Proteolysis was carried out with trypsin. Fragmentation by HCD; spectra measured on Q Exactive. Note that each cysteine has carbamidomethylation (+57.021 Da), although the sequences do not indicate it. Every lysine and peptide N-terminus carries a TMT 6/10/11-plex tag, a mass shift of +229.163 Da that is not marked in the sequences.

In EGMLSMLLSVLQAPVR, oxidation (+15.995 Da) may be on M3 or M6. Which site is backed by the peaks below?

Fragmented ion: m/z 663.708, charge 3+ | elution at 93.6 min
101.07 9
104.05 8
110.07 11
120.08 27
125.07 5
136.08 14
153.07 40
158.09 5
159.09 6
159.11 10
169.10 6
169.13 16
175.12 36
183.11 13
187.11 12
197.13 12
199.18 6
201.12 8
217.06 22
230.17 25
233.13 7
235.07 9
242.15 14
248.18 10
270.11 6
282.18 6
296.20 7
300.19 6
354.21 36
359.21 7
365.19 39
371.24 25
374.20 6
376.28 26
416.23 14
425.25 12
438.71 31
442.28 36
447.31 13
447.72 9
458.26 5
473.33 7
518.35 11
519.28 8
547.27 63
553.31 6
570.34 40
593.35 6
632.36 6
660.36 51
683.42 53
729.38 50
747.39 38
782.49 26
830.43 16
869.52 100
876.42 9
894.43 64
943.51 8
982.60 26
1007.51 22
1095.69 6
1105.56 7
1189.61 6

The modification is on M6: EGMLSM[+15.9949]LLSVLQAPVR. Looking at b3 at 547.27, b4 at 660.36 and b5 at 747.39, the match is with M6, not with M3.

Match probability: 0.99
Assignments: {"y1": 175.12, "y3": 371.24, "y4": 442.28, "y5": 570.34, "y6": 683.42, "y7": 782.49, "y8": 869.52, "y9": 982.60, "y10": 1095.69, "b1": 359.21, "b2": 416.23, "b3": 547.27, "b4": 660.36, "b5": 747.39, "b6": 894.43, "b7": 1007.51, "y1-17": 158.09, "y3-17": 354.21, "y4-17": 425.25, "y5-17": 553.31, "b5-18": 729.38, "b6-64": 830.43, "b6-18": 876.42, "b7-64": 943.51, "b9-18": 1189.61, "a3": 519.28, "a4": 632.36, "int(SV-28)": 159.11, "int(AP)": 169.10, "int(PV-28)": 169.13, "int(LS-18)": 183.11, "int(SV)": 187.11, "int(PV)": 197.13, "int(LS)": 201.12, "int(SM[+15.9949]-18)": 217.06, "int(SM[+15.9949])": 235.07, "int(LQ)": 242.15, "int(LSV-18)": 282.18, "int(LSV)": 300.19, "imm(Q)": 101.07, "imm(M)": 104.05, "intact tag": 230.17}